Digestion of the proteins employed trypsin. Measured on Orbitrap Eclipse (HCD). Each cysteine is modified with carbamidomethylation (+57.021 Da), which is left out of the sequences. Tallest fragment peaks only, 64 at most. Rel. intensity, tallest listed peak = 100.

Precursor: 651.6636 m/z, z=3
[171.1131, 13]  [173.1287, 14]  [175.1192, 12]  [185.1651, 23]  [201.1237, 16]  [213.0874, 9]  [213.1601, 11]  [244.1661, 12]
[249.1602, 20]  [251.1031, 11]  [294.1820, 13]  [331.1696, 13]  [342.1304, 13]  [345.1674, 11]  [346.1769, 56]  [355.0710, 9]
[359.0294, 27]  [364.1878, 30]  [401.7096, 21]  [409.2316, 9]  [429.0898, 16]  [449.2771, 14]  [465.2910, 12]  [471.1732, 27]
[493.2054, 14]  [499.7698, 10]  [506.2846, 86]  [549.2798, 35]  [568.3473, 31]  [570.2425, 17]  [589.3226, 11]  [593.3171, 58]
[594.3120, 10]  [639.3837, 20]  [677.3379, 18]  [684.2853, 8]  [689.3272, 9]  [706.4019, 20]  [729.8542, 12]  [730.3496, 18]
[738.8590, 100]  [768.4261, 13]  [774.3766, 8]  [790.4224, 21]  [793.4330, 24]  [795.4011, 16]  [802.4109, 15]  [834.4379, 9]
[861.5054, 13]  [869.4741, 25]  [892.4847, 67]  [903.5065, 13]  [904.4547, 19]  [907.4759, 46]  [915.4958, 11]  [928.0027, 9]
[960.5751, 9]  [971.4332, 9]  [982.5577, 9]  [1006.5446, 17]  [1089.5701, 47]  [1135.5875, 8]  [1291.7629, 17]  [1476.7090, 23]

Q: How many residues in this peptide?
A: The peptide is 17 residues long.

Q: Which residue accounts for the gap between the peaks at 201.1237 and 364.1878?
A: That is a gap of 163.0641, so it matches tyrosine (Y) (residue mass 163.0633).

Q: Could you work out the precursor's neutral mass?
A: The calculation (m/z − 1.00728) × 3 returns 1951.969 Da.

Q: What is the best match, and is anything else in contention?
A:
1. ISYIPDEEVNSLSPPHR | 99%

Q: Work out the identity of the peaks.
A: y1 +R (175.1192), y3 +PH (409.2316), y4 +P (506.2846), y5 +S (593.3171), y6 +L (706.4019), y7 +S (793.4330), y8 +N (907.4759), y9 +V (1006.5446), y10 +E (1135.5875), y13 +PDE (1476.7090), y13++ (738.8590), y14++ +I (795.4011), b2 +IS (201.1237), b3 +Y (364.1878), y13-H2O++ (729.8542), y13-NH3++ (730.3496), b3-H2O (346.1769), a2 (173.1287), PD internal (213.0874), SY internal (251.1031), PDE internal (342.1304), PDEE internal (471.1732), PDEEV internal (570.2425), PDEEVN internal (684.2853)
Likely co-fragmented peptide: VAPEEHPVLLTEAPLNPK (3+, m/z 652.03): b2 (171.1131), y2 (244.1661), y5 (568.3473), y6 (639.3837), y7 (768.4261), y8 (869.4741), y9 (982.5577), y12 (1291.7629)